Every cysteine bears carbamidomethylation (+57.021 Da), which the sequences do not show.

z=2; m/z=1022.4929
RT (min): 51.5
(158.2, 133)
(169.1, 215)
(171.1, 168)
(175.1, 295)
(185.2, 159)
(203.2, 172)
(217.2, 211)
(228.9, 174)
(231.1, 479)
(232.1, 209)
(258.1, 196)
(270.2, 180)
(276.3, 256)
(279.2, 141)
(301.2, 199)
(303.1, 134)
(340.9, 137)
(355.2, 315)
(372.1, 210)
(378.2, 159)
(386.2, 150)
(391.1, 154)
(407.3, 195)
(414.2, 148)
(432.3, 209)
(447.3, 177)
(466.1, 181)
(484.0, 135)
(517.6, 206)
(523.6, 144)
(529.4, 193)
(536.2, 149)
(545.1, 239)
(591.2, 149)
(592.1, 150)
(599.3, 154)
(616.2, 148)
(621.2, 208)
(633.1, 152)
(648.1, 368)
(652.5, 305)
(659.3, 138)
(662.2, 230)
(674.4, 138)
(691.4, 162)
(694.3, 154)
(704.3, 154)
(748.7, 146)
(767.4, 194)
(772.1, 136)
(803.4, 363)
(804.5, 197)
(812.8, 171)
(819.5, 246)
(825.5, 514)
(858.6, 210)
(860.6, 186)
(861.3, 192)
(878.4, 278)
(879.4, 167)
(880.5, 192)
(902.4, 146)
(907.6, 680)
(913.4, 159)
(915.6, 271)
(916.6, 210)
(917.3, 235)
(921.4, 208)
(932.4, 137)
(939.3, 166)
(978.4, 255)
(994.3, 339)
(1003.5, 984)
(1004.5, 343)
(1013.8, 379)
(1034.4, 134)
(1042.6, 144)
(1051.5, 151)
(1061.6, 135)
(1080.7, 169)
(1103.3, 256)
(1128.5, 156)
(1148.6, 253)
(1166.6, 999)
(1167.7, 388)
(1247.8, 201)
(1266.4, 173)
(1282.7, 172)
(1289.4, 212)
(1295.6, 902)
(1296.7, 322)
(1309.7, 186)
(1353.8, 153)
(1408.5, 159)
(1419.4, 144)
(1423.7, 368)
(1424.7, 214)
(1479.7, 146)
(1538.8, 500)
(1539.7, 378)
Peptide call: VMFQDKEYSIEEIEAGR 99%
Chemical formula: C89H138N22O31S; Error: +4.6 ppm; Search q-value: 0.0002; Source protein: Dysferlin (DYSF, O75923); Position in protein: 1721-1737; Measured neutral mass: 2042.971 Da; Order not fixed by the main ion series: V1-M2, E12-I13
Fragment annotation:
175.1: y1
203.2: a2
231.1: b2
232.1: y2
303.1: y3
378.2: b3
414.2: y4-H2O
432.3: y4
621.2: b5
648.1: y11++
674.4: y6
803.4: y7
804.5: y7 13C
861.3: b7-NH3
878.4: b7
879.4: b7 13C
907.6: y15++
1003.5: y9
1004.5: y9 13C
1013.8: p-H2O++
1128.5: b9
1148.6: y10-H2O
1166.6: y10
1167.7: y10 13C
1295.6: y11
1296.7: y11 13C
1423.7: y12
1424.7: y12 13C
1538.8: y13
1539.7: y13 13C

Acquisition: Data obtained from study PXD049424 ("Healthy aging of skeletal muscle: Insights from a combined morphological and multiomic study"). The sample was taken from Homo sapiens. Recorded for this sample: material: skeletal muscle biopsy; clinical group: healthy (no neuromuscular disorder); extract: whole tissue protein lysate, tryptic digest. Digestion: trypsin. Spectra were recorded on Orbitrap Fusion Lumos using HCD fragmentation. Fragment m/z values are accurate only to about 0.5.